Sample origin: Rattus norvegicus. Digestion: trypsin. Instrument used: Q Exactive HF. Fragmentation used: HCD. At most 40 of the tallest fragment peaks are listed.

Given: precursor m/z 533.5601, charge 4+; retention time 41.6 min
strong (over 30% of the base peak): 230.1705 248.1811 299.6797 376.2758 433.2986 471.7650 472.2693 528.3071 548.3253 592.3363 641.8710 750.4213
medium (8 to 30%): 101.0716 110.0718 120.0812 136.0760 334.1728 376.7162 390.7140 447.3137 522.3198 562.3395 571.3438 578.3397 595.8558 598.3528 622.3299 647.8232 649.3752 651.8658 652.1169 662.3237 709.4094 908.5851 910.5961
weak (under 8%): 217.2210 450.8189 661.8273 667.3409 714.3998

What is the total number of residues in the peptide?
It has 16 residues.

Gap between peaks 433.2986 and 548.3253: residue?
The peaks are 115.0267 apart, matching aspartate (D) with residue mass 115.0269.

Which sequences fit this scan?
[TMT6plex]-RPN[Deamidated]SGSLIQVVTTDGK[TMT6plex]
ID confidence: 0.98
Runners-up: none

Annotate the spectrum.
376.2758: y1
433.2986: y2
548.3253: y3
649.3752: y4
750.4213: y5
598.3528: b3
299.6797: b3^2
471.7650: b7^2
528.3071: b8^2
592.3363: b9^2
641.8710: b10^2
101.0716: imm. Q
230.1705: cleaved tag
472.2693: b7^2+i

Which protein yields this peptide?
Dihydropteridine reductase (Qdpr, P11348), residues 218 to 233.

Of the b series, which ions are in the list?
b3, b7, b8, b9 and b10.

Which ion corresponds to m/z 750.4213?
The signal at m/z 750.4213 is annotated y5: the last 5 residues (TTDGK), charge 1+.

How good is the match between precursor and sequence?
Computed m/z 533.5585, giving +2.9 ppm error.